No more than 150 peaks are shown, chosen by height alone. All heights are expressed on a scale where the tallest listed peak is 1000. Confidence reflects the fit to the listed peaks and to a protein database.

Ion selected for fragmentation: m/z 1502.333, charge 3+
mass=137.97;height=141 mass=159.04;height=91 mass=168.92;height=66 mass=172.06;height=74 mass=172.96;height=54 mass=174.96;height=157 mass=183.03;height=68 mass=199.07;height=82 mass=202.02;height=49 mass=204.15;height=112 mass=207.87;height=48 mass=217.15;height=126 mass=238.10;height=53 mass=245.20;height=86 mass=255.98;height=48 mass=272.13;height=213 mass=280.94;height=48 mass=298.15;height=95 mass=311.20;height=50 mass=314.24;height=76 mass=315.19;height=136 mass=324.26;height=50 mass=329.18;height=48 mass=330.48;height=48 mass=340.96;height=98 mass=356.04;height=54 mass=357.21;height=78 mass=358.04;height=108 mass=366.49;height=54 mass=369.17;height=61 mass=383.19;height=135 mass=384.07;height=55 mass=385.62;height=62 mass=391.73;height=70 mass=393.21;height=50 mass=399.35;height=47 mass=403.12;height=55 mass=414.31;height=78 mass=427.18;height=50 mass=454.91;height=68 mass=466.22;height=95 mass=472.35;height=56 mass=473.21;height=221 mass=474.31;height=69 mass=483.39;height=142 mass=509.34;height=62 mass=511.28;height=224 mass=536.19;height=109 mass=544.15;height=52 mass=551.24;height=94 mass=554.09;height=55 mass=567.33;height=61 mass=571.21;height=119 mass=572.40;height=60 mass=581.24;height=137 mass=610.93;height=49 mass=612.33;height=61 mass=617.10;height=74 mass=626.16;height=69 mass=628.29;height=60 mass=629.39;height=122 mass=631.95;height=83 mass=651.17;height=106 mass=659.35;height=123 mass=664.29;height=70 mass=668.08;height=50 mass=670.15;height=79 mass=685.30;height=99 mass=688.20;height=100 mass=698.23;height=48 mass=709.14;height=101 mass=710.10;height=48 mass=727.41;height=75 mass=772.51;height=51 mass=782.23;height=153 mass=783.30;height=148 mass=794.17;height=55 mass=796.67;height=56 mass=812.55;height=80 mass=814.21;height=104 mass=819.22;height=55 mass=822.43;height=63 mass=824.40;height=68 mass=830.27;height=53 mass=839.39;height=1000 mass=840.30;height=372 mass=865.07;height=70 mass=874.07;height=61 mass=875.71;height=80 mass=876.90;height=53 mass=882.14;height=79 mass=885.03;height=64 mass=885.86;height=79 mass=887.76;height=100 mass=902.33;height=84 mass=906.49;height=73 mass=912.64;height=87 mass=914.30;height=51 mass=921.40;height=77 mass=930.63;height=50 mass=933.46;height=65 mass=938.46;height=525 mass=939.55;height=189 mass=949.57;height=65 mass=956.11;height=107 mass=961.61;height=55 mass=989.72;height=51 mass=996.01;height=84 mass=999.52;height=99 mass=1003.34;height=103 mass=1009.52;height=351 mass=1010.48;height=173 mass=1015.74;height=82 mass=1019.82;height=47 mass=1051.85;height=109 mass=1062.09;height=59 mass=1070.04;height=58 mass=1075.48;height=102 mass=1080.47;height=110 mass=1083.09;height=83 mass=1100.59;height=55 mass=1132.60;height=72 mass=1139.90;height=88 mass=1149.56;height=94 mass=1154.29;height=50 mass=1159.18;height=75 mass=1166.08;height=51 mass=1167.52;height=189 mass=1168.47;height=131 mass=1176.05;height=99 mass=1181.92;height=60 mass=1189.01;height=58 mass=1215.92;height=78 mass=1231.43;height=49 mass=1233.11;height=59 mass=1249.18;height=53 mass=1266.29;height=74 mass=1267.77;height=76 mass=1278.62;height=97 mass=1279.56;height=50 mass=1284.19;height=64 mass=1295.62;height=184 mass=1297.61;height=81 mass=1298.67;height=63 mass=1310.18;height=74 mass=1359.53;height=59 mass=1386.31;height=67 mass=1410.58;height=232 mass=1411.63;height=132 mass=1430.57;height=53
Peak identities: Imm-W (159.04), y1+ (174.96), y2+ (272.13), b2-NH3+ (298.15), b2+ (315.19), b4+ (511.28), y5+ (571.21), y5+ M+1 (572.40), y6+ (628.29), y7+ (685.30), y8+ (782.23), b7+ (824.40), y9+ (839.39), y9+ M+1 (840.30), y10-NH3+ (921.40), y10+ (938.46), y10+ M+1 (939.55), y11+ (1009.52), y11+ M+1 (1010.48), b20-H3PO4++ (1070.04), y12+ (1080.47), y13-H2O+ (1149.56), y13+ (1167.52), y14-NH3+ (1278.62), y14+ (1295.62), b12+ (1297.61), b12+ M+1 (1298.67), y15+ (1410.58), y15+ M+1 (1411.63)
Peptide call: KWPVPTDTGGEEDT[Phospho]EDQGLTGDEAEPFLDQSAAVGPGGPTTPR
How sure: 55%
Not ruled out: KWPVPTDTGGEEDTEDQGLT[Phospho]GDEAEPFLDQSAAVGPGGPTTPR (40%)

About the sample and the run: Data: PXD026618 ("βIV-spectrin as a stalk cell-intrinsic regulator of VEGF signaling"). organism=Mus musculus. Sample conditions: material: endothelial cells. The data come from Orbitrap Fusion Lumos. Fragment tolerance: 0.5 m/z.